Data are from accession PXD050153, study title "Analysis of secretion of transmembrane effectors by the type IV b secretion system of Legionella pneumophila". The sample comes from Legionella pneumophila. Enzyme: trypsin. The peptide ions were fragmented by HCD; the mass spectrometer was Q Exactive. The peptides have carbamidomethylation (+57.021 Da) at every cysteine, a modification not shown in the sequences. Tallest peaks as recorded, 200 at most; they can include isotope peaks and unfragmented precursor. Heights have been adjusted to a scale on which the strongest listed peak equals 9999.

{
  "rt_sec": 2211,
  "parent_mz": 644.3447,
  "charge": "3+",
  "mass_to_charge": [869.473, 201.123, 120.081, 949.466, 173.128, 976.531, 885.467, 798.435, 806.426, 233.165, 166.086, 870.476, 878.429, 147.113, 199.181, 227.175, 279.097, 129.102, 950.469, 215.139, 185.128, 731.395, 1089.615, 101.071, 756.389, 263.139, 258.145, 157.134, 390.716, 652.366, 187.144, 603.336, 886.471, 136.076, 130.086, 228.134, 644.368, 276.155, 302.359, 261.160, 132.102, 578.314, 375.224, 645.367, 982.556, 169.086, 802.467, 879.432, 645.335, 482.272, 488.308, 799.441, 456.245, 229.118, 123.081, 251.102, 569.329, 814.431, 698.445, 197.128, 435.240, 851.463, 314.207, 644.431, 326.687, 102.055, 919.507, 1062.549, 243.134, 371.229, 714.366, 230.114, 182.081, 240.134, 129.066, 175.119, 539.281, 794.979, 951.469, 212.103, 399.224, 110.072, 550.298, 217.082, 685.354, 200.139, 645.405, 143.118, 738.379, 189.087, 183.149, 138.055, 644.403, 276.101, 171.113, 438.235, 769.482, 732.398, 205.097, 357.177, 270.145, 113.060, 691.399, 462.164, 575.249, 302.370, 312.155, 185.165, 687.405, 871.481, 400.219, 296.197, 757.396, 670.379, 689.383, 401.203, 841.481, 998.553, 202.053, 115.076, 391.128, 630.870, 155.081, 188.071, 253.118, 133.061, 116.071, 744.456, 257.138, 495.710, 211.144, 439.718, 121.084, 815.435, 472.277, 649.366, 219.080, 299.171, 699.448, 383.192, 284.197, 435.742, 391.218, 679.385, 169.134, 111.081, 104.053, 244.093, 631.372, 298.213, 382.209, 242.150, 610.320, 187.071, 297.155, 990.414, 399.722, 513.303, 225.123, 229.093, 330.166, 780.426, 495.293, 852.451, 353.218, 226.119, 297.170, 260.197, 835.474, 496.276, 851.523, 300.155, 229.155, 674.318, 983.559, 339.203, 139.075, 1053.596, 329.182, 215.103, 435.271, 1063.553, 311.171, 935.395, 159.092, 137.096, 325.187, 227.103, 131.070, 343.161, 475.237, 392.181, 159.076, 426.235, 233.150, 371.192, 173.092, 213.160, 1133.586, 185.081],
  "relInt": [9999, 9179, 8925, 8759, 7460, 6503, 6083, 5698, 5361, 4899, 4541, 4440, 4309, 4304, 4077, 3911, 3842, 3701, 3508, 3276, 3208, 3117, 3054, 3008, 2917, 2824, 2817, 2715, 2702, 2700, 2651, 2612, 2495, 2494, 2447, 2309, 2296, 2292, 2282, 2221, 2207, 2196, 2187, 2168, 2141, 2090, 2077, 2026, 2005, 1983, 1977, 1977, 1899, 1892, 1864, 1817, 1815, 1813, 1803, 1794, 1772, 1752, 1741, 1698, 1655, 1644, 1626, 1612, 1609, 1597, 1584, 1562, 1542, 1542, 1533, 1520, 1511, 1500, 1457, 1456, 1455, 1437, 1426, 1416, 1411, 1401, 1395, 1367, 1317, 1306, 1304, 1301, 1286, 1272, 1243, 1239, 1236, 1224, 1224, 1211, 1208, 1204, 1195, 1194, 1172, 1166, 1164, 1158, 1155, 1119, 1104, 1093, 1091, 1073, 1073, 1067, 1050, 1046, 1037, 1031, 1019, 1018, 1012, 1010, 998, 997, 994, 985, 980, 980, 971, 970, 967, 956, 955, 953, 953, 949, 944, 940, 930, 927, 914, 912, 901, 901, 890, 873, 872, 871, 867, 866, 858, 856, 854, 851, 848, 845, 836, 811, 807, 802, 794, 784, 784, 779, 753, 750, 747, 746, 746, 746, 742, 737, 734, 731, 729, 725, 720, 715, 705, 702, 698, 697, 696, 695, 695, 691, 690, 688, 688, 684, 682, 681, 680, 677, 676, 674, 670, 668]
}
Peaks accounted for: y1 +K 147.113, y2 +E 276.155, y3 +V 375.224, y4 +L 488.308, y5 +D 603.336, y6 +Q 731.395, y7 +M(ox) 878.429, y7++ 439.718, y8 +A 949.466, y8++ 475.237, y9 +I 1062.549, y10 +A 1133.586, b2 +IP 211.144, b5 +GTS 456.245, b6 +L 569.329, b7 +T 670.379, b8 +Q 798.435, b9 +A 869.473, b10 +I 982.556, b11 +A 1053.596, y1-H2O 129.102, y1-NH3 130.086, y2-H2O 258.145, y6-NH3 714.366, y7-CH4SO 814.431, y8-CH4SO 885.467, y9-CH4SO 998.553, b5-H2O 438.235, b7-H2O 652.366, b8-H2O 780.426, b9-H2O 851.463, b9-NH3 852.451, a2 183.149, a9 841.481, int. PGTS 343.161, int. QDL 357.177, int. M(ox)QD 391.128, int. AM(ox)QD 462.164, Q immonium 101.071, E immonium 102.055, M immonium 104.053, y6 13C 732.398, b8 13C 799.441, y7-CH4SO 13C 815.435, b9 13C 870.476, b9 13C2 871.481, y7 13C 879.432, y8-CH4SO 13C 886.471, y8 13C 950.469, y8 13C2 951.469, b10 13C 983.559, y9 13C 1063.553
Proposed sequence: IPGTSLTQAIAM(ox)QDLVEK
Chance of being right: 0.98
PTMs: oxidation on M12
Formula: C83H143N21O29S
Explained intensity: 33%
Observed mass: 1930.012 Da
Residues whose order the peaks leave open: I1-P2, G3-S5